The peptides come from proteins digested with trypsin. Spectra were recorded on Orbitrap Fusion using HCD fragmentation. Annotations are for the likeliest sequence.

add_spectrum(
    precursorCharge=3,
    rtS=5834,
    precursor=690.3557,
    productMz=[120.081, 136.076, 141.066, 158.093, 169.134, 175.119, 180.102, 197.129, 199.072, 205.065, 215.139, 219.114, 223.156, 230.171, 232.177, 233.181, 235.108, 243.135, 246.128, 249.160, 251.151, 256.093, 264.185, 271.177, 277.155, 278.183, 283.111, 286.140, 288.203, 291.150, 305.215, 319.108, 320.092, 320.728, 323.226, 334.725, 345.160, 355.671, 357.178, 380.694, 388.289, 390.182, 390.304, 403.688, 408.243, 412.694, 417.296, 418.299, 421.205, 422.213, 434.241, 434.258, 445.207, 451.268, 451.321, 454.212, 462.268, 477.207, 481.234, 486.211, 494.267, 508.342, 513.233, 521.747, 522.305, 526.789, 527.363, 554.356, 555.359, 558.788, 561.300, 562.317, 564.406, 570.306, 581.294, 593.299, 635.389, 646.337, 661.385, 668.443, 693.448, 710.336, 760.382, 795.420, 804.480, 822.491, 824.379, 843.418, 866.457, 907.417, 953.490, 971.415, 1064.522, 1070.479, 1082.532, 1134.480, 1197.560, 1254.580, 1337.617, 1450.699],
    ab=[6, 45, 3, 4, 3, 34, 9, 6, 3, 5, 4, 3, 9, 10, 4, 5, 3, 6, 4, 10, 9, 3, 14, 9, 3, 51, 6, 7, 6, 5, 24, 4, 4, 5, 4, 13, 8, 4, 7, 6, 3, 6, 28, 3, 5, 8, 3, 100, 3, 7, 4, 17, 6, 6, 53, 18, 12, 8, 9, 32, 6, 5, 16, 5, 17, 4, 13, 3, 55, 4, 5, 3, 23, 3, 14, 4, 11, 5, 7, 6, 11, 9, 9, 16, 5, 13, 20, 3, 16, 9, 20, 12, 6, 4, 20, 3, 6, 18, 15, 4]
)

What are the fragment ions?
451.32 [y1+] | 564.41 [y2+] | 693.45 [y3+] | 822.49 [y4+] | 434.26 [b1+] | 581.29 [b2+] | 710.34 [b3+] | 824.38 [b4+] | 971.42 [b5+] | 1134.48 [b6+] | 804.48 [y4-H2O+] | 646.34 [b3-CH4SO+] | 760.38 [b4-CH4SO+] | 907.42 [b5-CH4SO+] | 1070.48 [b6-CH4SO+] | 136.08 [Imm-Y] | 305.22 [whole tag]

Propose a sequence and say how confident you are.
1) [TMTpro]-EM[Oxidation]ENM[Oxidation]YIEELK[TMTpro] | confident

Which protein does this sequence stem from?
Calcium-dependent secretion activator 1 (Cadps, Q62717), residues 332 to 342.

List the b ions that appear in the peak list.
b1, b2, b3, b4, b5 and b6.